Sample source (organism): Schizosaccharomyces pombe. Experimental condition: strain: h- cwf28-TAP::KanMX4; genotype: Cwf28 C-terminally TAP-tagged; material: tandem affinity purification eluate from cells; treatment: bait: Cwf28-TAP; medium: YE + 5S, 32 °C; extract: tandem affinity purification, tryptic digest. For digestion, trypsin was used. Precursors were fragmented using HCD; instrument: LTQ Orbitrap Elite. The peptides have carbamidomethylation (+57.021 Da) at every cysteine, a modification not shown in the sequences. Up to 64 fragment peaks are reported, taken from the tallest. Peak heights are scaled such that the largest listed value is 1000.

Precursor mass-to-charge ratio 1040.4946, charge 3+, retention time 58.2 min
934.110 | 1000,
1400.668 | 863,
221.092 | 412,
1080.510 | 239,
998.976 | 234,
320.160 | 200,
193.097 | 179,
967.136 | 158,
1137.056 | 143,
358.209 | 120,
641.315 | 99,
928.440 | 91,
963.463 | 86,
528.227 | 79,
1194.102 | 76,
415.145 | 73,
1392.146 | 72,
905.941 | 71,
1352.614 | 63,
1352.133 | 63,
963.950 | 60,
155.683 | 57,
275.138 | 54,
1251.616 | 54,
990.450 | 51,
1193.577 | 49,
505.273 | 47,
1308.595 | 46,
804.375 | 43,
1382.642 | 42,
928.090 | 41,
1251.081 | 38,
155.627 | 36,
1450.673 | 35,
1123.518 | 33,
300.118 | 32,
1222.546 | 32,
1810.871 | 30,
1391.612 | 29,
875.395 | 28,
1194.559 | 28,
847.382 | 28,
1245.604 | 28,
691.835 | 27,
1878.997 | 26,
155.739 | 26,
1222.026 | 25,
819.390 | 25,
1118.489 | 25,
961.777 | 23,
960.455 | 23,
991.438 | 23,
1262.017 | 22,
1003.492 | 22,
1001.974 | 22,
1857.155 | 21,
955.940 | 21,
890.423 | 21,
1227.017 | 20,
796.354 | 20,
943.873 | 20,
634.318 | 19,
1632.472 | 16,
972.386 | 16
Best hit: GYVPSDDLLYADGANSVHNQLAANEFPNK [almost certain, 99%]
Calculated mass: 3118.4632 Da
Mass error: -0.4 ppm
Backbone bonds with an ion: 17 of 28
Protein match: Pre-mRNA-splicing factor cwf2 (cwf2, P87126)
Protein's organism: Schizosaccharomyces pombe
Measured neutral mass: 3118.462 Da
Labelled peaks: 934.110 = y26(3+); 1400.668 = y26(2+); 221.092 = b2; 1080.510 = y20(2+); 998.976 = y19(2+); 320.160 = b3; 193.097 = a2; 1137.056 = y21(2+); 358.209 = y3; 641.315 = int PSDDLL; 963.463 = y18(2+); 528.227 = int PSDDL; 415.145 = int PSDD; 1392.146 = y26-17(2+); 905.941 = y17(2+); 1352.133 = y25(2+); 990.450 = y19-17(2+); 1193.577 = y22(2+); 505.273 = y4; 1308.595 = y24(2+); 1123.518 = b10; 300.118 = int PSD; 1810.871 = y17; 1194.559 = b11; 847.382 = b8; 1245.604 = y11; 691.835 = y12(2+); 819.390 = y7; 960.455 = b9; 890.423 = y8; 634.318 = y5